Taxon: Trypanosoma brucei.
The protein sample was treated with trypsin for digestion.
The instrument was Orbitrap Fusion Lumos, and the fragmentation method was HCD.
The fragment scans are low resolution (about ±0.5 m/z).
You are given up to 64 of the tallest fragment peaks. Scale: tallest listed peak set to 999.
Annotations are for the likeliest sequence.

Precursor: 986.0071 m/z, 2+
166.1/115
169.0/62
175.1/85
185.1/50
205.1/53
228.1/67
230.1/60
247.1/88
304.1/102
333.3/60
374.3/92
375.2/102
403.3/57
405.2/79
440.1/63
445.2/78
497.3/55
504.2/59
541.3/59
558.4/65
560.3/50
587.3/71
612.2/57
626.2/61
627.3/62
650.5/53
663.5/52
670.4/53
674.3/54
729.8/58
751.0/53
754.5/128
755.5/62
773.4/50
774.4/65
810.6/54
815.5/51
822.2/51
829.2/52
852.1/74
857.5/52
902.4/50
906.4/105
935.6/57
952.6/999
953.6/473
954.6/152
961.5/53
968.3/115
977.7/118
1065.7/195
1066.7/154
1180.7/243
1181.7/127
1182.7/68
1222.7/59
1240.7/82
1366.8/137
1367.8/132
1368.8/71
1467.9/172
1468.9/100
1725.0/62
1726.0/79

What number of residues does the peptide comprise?
It contains 18 residues.

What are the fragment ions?
m/z 952.6: y9
m/z 953.6: y9 isotope
m/z 1180.7: y11
m/z 1065.7: y10
m/z 1467.9: y13
m/z 1066.7: y10 isotope
m/z 1366.8: y12
m/z 1367.8: y12 isotope
m/z 754.5: y7
m/z 1181.7: y11 isotope
m/z 906.4: b8
m/z 304.1: b3
m/z 375.2: b4
m/z 1468.9: y13 isotope
m/z 374.3: y3
m/z 247.1: b2
m/z 175.1: y1
m/z 1726.0: y16 isotope
m/z 445.2: y4
m/z 587.3: b6-H2O
m/z 558.4: y5
m/z 774.4: b7-NH3
m/z 1725.0: y16
m/z 755.5: y7 isotope
m/z 230.1: b2-NH3
m/z 541.3: y5-NH3
m/z 504.2: b5
m/z 935.6: y9-NH3
m/z 773.4: b7-H2O

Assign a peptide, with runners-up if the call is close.
VM(ox)GAETWDIPTPVLAAQR (0.99)

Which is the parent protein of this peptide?
Uncharacterized protein (Tb07.21H15.440, Q57XR9), residues 227 to 244.

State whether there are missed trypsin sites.
No.